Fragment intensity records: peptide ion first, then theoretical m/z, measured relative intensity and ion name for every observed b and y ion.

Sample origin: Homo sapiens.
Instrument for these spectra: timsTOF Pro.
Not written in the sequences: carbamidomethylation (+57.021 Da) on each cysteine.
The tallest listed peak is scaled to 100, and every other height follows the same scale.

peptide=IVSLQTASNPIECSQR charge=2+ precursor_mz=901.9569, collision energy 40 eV
642.38=80 <b6>
679.28=100 <y5>
713.42=31 <b7>
792.37=92 <y6>
889.42=54 <y7>
1003.46=76 <y8>
1090.49=50 <y9>
1161.53=51 <y10>
1262.58=31 <y11>
1500.74=44 <b14>

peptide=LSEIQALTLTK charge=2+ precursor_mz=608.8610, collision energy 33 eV
248.16=38 <y2>
330.17=38 <b3>
361.24=100 <y3>
443.25=52 <b4>
462.29=54 <y4>
571.31=36 <b5>
575.38=27 <y5>
646.41=35 <y6>
774.47=72 <y7>
856.48=23 <b8>
887.56=24 <y8>
1016.60=8 <y9>
1103.63=57 <y10>

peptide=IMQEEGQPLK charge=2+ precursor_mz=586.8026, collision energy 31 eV
245.13=92 <b2>
260.20=62 <y2>
357.25=76 <y3>
542.33=51 <y5>
671.37=35 <y6>
800.41=88 <y7>
816.36=21 <b7>
913.41=59 <b8>
928.47=100 <y8>
1059.51=45 <y9>

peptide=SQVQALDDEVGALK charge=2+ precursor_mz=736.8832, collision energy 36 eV
216.10=100 <b2>
315.17=27 <b3>
331.23=57 <y3>
388.26=6 <y4>
443.22=45 <b4>
487.32=42 <y5>
514.26=23 <b5>
616.37=27 <y6>
627.35=43 <b6>
731.39=89 <y7>
742.37=30 <b7>
846.42=76 <y8>
857.40=42 <b8>
959.50=75 <y9>
1030.54=23 <y10>
1158.60=44 <y11>
1257.67=29 <y12>

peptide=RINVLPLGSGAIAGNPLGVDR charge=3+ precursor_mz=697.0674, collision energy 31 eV
446.24=46 <y4>
506.28=91 <y10^2+>
539.82=62 <b11^2+>
596.36=94 <b12^2+>
596.39=45 <b5>
656.37=100 <y6>
770.42=67 <y7>
806.52=61 <b7>
827.44=45 <y8>
898.47=69 <y9>
1007.60=31 <b10>
1011.56=6 <y10>
1078.64=7 <b11>
1082.60=51 <y11>
1433.82=31 <b15>